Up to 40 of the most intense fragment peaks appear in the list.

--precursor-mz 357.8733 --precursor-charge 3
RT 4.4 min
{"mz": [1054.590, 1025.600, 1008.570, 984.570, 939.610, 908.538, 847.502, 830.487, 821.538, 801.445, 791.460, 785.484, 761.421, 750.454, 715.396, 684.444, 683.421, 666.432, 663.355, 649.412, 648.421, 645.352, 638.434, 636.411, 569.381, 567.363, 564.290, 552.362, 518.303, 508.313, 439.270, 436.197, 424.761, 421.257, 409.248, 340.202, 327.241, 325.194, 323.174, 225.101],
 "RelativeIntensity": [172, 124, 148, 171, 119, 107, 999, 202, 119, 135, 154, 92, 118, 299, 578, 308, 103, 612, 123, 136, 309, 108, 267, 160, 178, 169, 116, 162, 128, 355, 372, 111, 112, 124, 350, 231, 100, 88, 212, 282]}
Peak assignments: 409.248 y3; 508.313 y4; 636.411 y5; 750.454 y6; 847.502 y7; 984.570 y8; 225.101 b2; 436.197 b4; 564.290 b5; 663.355 b6; 791.460 b7; 830.487 y7-17; 645.352 b6-18; 323.174 b6-18^2; 327.241 internal VKV; 340.202 internal PNK; 439.270 internal PNKV; 567.363 internal PNKVK; 666.432 internal PNKVKV
Putative peptide: SHPNKVKVY
ID confidence: almost certain
Mods: none | Theoretical neutral mass: 1070.5873 Da | Precursor mass error: +10.1 ppm | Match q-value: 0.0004 | Protein: Filamin-A (FLNA, P21333) | Organism: Homo sapiens | Precursor neutral mass: 1070.598 Da

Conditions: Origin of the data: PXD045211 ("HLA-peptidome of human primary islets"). The sample was prepared from Homo sapiens. The sample: material: pancreatic islets; clinical group: non-diabetic donor; treatment: none (untreated); extract: HLA class I-bound peptides (W6/32 immunoprecipitation). The spectra come from peptides that were not subjected to protease digestion. Acquisition instrument: timsTOF SCP.